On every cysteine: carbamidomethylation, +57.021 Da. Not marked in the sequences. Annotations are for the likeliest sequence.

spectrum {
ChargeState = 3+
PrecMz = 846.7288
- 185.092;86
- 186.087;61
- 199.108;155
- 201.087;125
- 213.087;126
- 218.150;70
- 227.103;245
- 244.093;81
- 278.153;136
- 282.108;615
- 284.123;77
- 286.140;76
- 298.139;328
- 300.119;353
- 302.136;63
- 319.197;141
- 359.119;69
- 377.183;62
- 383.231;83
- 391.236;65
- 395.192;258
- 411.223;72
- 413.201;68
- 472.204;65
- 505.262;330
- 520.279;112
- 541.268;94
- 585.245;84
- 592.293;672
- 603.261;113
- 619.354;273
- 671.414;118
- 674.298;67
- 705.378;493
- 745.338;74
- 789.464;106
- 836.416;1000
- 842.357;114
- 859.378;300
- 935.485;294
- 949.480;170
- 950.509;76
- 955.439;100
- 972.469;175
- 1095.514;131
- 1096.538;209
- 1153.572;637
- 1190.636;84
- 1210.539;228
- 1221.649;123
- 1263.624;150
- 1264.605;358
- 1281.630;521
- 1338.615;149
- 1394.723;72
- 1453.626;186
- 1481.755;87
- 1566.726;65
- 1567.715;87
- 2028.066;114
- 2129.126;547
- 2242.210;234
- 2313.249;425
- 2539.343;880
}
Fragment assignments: 218.15 -> y2 +AK; 319.20 -> y3 +T; 505.26 -> y5 +GE; 592.29 -> y6 +S; 705.38 -> y7 +L; 836.42 -> y8 +M; 935.49 -> y9 +V; 1095.51 -> y10 +C; 1210.54 -> y11 +D; 1453.63 -> y14 +DGA; 201.09 -> b2 +AE; 302.14 -> b3 +T; 603.26 -> b6 +SDV; 674.30 -> b7 +A; 859.38 -> b9 +NA; 972.47 -> b10 +I; 284.12 -> b3-H2O; 585.25 -> b6-H2O; 842.36 -> b9-NH3; 955.44 -> b10-NH3; 244.09 -> int(DGA); 286.14 -> int(DVA); 359.12 -> int(DGAD)
Peptide call: AETSDVANAILDGADCVMLSGETAK (firm)
PTMs: only the fixed ones
Theoretical neutral mass: 2537.1625 Da
Error: +0.8 ppm
Bonds covered: 16 of 24
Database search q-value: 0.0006
From protein: Pyruvate kinase (NEMVEDRAFT_v1g157664, A7RER9)
Neutral mass: 2537.165 Da
Order not shown by the fragments: A1-E2, S4-V6, N8-A9, D12-A14, G21-E22, A24-K25

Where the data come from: Biological source: Nematostella vectensis. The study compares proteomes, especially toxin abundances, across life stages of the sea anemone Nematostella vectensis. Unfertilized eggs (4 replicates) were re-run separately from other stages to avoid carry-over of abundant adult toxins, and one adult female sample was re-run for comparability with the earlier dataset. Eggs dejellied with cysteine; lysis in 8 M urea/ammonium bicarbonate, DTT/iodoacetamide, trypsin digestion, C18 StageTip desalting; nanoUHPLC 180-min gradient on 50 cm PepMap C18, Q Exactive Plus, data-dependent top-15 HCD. The sample was digested using trypsin. Processing: isotope clusters collapsed and converted to charge 1; other peaks left as measured.